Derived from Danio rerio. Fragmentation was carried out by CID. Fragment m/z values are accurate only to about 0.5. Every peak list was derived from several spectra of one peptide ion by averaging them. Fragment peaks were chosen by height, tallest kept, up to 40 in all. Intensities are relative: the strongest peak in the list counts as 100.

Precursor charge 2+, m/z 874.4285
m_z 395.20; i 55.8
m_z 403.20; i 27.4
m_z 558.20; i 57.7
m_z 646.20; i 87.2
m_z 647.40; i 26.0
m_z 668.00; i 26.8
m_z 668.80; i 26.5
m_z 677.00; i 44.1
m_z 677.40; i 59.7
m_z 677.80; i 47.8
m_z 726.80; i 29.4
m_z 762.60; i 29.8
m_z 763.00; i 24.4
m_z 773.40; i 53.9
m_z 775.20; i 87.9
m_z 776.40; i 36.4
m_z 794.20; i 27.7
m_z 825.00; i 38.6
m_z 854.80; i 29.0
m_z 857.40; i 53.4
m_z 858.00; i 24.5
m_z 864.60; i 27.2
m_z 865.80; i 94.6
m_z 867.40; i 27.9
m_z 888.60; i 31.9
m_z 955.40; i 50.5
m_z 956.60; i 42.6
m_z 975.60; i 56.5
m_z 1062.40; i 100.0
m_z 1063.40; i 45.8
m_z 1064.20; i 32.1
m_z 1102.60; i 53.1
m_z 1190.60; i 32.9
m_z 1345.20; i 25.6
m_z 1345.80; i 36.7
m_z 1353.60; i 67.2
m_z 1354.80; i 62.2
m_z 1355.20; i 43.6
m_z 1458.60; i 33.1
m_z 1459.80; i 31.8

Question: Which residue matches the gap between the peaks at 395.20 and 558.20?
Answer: The step is 163.00; tyrosine (Y) has residue mass 163.06 and matches it.

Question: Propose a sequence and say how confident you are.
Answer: Q(-17.03)LAVYQSSLENELDR
ID confidence: 99%

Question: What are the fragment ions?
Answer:
y3 403.20
y5 646.20
y6 775.20
y7 888.60
y8 975.60
y9 1062.40
y10 1190.60
y11 1353.60
y11^2+ 677.40
y12^2+ 726.80
y13^2+ 762.60
b4 395.20
b5 558.20
b7 773.40
b10 1102.60
b12 1345.80
b13 1458.60
prec-H2O^2+ 865.80
y9 isotope 1063.40